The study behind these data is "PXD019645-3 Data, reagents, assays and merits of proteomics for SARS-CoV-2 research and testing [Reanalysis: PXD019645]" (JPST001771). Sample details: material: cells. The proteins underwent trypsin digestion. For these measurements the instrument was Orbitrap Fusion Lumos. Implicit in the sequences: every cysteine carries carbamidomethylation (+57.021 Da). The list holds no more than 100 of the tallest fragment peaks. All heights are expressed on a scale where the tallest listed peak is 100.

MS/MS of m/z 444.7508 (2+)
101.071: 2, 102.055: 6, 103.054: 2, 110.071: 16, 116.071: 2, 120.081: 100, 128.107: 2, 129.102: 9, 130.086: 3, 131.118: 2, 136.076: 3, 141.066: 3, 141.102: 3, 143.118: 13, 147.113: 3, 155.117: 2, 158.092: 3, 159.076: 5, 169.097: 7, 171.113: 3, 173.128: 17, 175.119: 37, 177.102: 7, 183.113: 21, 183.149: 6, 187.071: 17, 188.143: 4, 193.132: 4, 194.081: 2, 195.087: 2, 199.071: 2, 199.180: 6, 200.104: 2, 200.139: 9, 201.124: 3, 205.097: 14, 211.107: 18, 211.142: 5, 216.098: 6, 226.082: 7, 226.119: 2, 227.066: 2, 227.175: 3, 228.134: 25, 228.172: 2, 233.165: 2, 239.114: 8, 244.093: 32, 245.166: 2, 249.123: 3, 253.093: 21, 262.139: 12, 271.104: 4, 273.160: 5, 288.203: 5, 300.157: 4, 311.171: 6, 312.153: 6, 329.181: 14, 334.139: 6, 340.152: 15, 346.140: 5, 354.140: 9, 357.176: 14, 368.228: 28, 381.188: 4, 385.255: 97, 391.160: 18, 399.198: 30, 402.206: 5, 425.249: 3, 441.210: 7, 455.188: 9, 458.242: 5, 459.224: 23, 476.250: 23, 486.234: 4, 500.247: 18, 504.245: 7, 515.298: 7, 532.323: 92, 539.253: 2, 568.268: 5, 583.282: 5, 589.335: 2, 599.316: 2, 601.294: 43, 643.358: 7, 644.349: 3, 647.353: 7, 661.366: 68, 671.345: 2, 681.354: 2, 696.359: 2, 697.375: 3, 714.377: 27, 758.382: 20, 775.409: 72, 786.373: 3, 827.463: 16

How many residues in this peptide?
7 residues in total.

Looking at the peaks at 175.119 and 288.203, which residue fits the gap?
A difference of 113.084 is observed; it matches leucine or isoleucine (L/I), residue mass 113.084.

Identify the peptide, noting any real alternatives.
{"LNEFPIR": 0.99}

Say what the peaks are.
y1 at 175.119, y2 at 288.203, y3 at 385.255, y4 at 532.323, y5 at 661.366, y6 at 775.409, b2 at 228.134, b3 at 357.176, b4 at 504.245, b5 at 601.294, b6 at 714.377, y1-17 at 158.092, y3-17 at 368.228, y4-17 at 515.298, y5-18 at 643.358, y6-17 at 758.382, b2-17 at 211.107, b3-17 at 340.152, b4-18 at 486.234, b5-18 at 583.282, a2 at 200.139, a3 at 329.181, a4 at 476.250, int(PI-28) at 183.149, int(PI) at 211.142, int(NE-28) at 216.098, int(NE-18) at 226.082, int(NE) at 244.093, immonium E at 102.055, immonium F at 120.081
Likely interfering peptide: FGEGIIITTHDK (3+, m/z 444.24): y1 at 147.113, b2 at 205.097, y2 at 262.139, b3 at 334.139, b4 at 391.160, y3 at 399.198, y4 at 500.247, y7 at 827.463